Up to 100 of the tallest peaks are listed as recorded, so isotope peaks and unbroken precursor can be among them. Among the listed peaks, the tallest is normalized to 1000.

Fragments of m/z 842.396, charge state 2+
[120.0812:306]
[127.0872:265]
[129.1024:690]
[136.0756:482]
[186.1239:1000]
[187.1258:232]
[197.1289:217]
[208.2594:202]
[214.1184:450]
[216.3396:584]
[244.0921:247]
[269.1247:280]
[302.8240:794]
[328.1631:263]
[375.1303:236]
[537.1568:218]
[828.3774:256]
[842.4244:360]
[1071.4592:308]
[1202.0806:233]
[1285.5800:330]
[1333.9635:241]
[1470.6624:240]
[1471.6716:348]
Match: NVNATIQDMEMRVY (confidence 90%)
Formula: C70H114N20O24S2; Intensity explained: 50%; Bond coverage: 5 of 13; Peptide ends: one end was not made by the enzyme
Interpreted peaks: 186.1239 is a2, 136.0756 is imm(Y), 214.1184 is b2, 1471.6716 is y12 iso1, 1285.5800 is y10, 1071.4592 is y8, 328.1631 is b3, 828.3774 is y6, 244.0921 is internal-QD, 1470.6624 is y12, 375.1303 is internal-QDM, 187.1258 is a2 iso1

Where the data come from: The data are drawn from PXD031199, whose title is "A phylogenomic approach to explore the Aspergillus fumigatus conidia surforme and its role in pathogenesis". Recorded for this sample: material: conidial surface peptides (trypsin shaving); medium: potato dextrose agar. Digestion: trypsin. Acquisition instrument: Q Exactive HF.